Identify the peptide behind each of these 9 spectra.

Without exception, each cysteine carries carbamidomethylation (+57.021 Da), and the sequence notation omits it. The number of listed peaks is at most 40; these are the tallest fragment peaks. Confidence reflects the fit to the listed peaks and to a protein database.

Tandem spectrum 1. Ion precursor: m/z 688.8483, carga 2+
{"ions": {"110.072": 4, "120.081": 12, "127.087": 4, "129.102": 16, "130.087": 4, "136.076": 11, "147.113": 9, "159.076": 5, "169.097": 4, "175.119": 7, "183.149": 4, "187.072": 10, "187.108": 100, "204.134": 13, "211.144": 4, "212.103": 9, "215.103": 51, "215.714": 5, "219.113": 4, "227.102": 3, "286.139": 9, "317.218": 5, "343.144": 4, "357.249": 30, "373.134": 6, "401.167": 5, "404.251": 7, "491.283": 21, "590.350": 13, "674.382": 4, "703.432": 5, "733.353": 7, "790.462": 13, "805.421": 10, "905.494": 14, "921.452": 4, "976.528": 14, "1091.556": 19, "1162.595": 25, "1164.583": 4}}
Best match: DVADADSLVSSLGK - 99%
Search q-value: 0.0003; Protein's organism: Brachypodium distachyon; Stretches of unproven order: D1-V2
Identified fragments: 129.102 is y(1)-H2O, 130.087 is y(1)-NH3, 147.113 is y(1), 159.076 is internal AD-CO, 187.072 is internal AD, 187.108 is a(2), 204.134 is y(2), 215.103 is b(2), 286.139 is b(3), 317.218 is y(3), 373.134 is internal ADAD, 401.167 is b(4), 404.251 is y(4), 491.283 is y(5), 590.350 is y(6), 703.432 is y(7), 790.462 is y(8), 905.494 is y(9), 976.528 is y(10), 1091.556 is y(11), 1162.595 is y(12)

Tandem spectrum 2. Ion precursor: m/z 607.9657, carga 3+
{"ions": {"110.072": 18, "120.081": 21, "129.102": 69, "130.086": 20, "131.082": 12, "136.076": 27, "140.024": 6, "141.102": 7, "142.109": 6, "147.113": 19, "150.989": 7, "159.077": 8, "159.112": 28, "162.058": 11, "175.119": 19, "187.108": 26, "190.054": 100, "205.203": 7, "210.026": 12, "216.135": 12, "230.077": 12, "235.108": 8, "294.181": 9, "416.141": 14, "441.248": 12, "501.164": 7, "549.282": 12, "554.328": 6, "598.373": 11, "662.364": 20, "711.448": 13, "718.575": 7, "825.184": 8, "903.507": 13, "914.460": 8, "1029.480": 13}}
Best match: (ac)-M(ox)NDADVSKQILQM(ox)VR - 90%
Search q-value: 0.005; Protein's organism: Brachypodium distachyon; Stretches of unproven order: N2-K8, Q9-I10, Q12-V14
Identified fragments: 162.058 is a(1), 175.119 is y(1), 190.054 is b(1), 416.141 is internal NDAD, 549.282 is y(4), 662.364 is y(5), 711.448 is y(6)-CH4SO, 903.507 is y(7)

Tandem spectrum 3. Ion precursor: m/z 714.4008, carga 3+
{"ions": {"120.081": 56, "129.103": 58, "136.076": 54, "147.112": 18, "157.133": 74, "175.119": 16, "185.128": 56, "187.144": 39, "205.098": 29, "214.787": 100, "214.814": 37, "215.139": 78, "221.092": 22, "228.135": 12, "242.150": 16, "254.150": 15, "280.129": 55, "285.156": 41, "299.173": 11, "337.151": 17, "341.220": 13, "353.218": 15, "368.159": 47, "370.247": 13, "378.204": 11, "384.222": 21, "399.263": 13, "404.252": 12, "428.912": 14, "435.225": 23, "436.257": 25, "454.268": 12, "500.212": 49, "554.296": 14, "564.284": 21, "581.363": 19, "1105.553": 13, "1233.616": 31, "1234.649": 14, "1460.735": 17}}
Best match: LAGGVAVIQVGAQTETELKEK - 90%
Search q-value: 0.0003; Protein's organism: Brachypodium distachyon; Stretches of unproven order: L1-A2, V5-I8, Q9-V10, G11-A12, Q13-L18, K19-E20
Identified fragments: 129.103 is y(1)-H2O, 147.112 is y(1), 157.133 is a(2), 185.128 is b(2), 228.135 is internal GVA, 242.150 is b(3), 285.156 is internal QVG, 299.173 is b(4), 341.220 is internal VIQ, 404.252 is y(3), 1105.553 is y(9), 1233.616 is y(11), 1460.735 is y(13)

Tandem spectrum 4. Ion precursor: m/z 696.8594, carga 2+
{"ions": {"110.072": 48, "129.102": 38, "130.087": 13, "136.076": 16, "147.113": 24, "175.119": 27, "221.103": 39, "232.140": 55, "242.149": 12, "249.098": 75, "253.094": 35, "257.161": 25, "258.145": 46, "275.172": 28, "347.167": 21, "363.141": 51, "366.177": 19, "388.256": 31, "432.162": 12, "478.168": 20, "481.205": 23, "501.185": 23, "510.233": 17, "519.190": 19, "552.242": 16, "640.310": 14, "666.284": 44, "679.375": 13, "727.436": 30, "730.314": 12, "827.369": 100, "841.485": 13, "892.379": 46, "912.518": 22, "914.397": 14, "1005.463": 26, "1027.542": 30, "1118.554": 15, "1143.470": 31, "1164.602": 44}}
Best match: IDHDANPEIIQK - 99%
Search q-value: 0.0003; Protein's organism: Brachypodium distachyon; Stretches of unproven order: I1-D2, P7-E8
Identified fragments: 110.072 is immonium H, 129.102 is y(1)-H2O, 130.087 is y(1)-NH3, 147.113 is y(1), 242.149 is internal IQ, 253.094 is internal DH, 257.161 is y(2)-H2O, 258.145 is y(2)-NH3, 275.172 is y(2), 366.177 is b(3), 388.256 is y(3), 481.205 is b(4), 552.242 is b(5), 666.284 is b(6), 727.436 is y(6), 841.485 is y(7), 892.379 is b(8), 912.518 is y(8), 1005.463 is b(9), 1027.542 is y(9), 1118.554 is b(10), 1164.602 is y(10)

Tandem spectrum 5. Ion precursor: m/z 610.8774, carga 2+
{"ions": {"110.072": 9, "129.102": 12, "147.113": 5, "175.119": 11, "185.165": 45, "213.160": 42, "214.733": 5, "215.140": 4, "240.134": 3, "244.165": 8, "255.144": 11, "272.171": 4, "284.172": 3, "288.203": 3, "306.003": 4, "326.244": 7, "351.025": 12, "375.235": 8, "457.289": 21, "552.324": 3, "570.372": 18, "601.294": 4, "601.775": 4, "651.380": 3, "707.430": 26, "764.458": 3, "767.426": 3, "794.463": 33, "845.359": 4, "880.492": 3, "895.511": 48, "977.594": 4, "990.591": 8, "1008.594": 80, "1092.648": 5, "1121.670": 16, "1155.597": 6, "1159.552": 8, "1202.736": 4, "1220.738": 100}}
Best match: VILTSHLGRPK - 99%
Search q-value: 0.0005; Protein's organism: Brachypodium distachyon; Stretches of unproven order: G8-R9
Identified fragments: 110.072 is immonium H, 129.102 is y(1)-H2O, 147.113 is y(1), 185.165 is a(2), 213.160 is b(2), 215.140 is internal LT, 244.165 is y(2), 326.244 is b(3), 457.289 is y(4), 570.372 is y(5), 651.380 is b(6), 707.430 is y(6), 794.463 is y(7), 895.511 is y(8), 977.594 is b(9), 990.591 is y(9)-H2O, 1008.594 is y(9), 1121.670 is y(10)

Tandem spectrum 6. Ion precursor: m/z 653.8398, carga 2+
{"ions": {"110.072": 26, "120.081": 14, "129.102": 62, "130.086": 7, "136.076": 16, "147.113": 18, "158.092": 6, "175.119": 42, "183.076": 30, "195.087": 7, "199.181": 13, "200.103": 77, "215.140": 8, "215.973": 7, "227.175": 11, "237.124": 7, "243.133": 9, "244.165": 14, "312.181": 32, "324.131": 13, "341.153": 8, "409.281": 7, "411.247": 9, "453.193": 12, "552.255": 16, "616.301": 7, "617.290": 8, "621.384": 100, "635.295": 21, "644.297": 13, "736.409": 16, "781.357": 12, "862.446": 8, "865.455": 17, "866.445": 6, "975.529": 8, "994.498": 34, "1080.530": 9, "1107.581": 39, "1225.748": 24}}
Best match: AQLEEDPIVHR - 99%
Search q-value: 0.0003; Stretches of unproven order: A1-Q2, P7-I8
Identified fragments: 110.072 is immonium H, 158.092 is y(1)-NH3, 175.119 is y(1), 183.076 is b(2)-NH3, 200.103 is b(2), 215.140 is internal LE-CO, 243.133 is internal LE, 312.181 is y(2), 411.247 is y(3), 621.384 is y(5), 736.409 is y(6), 865.455 is y(7), 994.498 is y(8), 1107.581 is y(9)

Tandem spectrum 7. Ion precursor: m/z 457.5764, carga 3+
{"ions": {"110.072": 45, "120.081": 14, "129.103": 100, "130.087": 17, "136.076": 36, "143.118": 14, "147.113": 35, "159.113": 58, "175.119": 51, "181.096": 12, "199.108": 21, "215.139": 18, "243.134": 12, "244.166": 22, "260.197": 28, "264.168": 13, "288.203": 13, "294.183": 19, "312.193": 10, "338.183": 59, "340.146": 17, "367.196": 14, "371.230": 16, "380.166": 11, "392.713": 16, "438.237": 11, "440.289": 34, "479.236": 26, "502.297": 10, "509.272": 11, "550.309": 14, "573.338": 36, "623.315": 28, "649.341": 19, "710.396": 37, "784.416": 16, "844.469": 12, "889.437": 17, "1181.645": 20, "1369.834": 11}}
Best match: GAHNVVAVNAAGYK - 99%
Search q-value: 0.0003; Protein's organism: Brachypodium distachyon; Stretches of unproven order: G1-N4, V6-A7, G12-Y13
Identified fragments: 110.072 is immonium H, 129.103 is y(1)-H2O, 130.087 is y(1)-NH3, 136.076 is immonium Y, 147.113 is y(1), 367.196 is y(3), 380.166 is b(4), 438.237 is y(4), 479.236 is b(5), 509.272 is y(5), 623.315 is y(6), 649.341 is b(7)

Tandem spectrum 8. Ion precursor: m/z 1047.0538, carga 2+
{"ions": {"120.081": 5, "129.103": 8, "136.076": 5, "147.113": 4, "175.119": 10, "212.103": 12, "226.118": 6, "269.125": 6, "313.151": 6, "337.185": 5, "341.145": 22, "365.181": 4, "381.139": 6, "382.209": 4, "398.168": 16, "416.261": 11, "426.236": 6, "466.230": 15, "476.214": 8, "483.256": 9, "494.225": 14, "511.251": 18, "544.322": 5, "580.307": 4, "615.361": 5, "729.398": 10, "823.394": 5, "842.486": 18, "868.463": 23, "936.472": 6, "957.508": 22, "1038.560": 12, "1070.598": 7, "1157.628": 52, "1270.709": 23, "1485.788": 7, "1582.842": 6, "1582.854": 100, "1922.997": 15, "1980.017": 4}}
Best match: IGPNEPSQLSIDLNAQGLAR - 99%
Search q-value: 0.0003; Protein's organism: Brachypodium distachyon; Stretches of unproven order: P3-N4, P6-Q8, G17-A19
Identified fragments: 175.119 is y(1), 212.103 is internal PN, 269.125 is internal GPN, 313.151 is internal PSQ, 341.145 is internal PNE, 365.181 is b(4)-NH3, 382.209 is b(4), 398.168 is internal GPNE, 416.261 is y(4), 426.236 is internal PSQL, 483.256 is a(5), 494.225 is b(5)-NH3, 511.251 is b(5), 544.322 is y(5), 615.361 is y(6), 729.398 is y(7), 823.394 is b(8), 842.486 is y(8), 936.472 is b(9), 957.508 is y(9), 1070.598 is y(10), 1157.628 is y(11), 1270.709 is y(12), 1582.854 is y(15), 1922.997 is y(18), 1980.017 is y(19)

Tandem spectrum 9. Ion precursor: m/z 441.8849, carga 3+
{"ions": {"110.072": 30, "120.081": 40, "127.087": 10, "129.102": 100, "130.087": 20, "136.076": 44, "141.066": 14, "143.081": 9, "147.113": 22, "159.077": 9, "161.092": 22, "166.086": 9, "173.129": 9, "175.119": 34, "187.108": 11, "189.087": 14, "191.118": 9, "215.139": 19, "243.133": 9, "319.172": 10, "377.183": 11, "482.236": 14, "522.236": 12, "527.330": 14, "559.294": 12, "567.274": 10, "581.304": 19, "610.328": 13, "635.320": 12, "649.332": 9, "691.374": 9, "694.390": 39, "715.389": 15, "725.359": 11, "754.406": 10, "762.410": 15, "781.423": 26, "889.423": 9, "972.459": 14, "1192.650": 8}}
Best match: KDMEGKIESMR - 90%
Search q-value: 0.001; Protein's organism: Brachypodium distachyon; Stretches of unproven order: K1-K6, E8-M10
Identified fragments: 175.119 is y(1), 522.236 is y(4), 635.320 is y(5)

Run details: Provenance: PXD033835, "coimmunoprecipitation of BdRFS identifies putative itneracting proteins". Sample from Brachypodium distachyon. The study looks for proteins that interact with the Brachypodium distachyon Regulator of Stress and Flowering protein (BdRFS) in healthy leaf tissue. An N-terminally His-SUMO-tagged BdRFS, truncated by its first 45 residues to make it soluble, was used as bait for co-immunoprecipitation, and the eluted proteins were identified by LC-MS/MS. For digestion, trypsin was used. Acquisition instrument: Q Exactive HF. Fragment m/z values are singly charged equivalents where a charge could be assigned, and as recorded otherwise.